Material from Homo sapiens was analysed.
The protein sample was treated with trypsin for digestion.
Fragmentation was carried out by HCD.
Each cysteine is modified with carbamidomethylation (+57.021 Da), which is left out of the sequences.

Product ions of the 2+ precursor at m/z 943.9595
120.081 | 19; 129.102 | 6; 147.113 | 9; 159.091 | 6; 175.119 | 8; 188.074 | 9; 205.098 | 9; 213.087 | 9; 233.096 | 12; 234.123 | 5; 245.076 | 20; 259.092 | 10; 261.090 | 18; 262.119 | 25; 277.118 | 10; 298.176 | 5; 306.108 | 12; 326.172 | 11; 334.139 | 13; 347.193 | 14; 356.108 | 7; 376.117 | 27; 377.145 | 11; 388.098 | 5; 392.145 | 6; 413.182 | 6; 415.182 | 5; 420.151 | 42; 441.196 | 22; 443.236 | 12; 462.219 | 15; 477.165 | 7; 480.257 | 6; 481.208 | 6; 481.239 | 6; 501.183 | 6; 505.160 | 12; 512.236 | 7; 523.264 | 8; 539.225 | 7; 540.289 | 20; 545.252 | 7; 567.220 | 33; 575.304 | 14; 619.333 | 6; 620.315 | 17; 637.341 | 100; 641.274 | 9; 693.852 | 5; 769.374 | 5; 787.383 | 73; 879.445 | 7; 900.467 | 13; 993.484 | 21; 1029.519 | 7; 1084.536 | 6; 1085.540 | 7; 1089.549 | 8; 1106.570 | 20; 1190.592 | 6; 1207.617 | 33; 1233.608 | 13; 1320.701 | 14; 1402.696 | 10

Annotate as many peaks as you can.
y1 175.119, y4 443.236, y5 540.289, y6 637.341, y8 879.445, y9 993.484, y10 1106.570, y11 1207.617, y12 1320.701, b2 306.108, b3 420.151, b4 567.220, y5-NH3 523.264, y6-NH3 620.315, y10-NH3 1089.549, y11-NH3 1190.592, a4 539.225, internal-FN-CO 234.123, internal-FN 262.119, Imm-F 120.081

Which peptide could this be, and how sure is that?
* [+43.0058]-DFNFLTLNNQPPPGNR (confident, 99%)

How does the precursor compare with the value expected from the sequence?
The theoretical m/z is 943.9608, which gives an error of -1.4 ppm.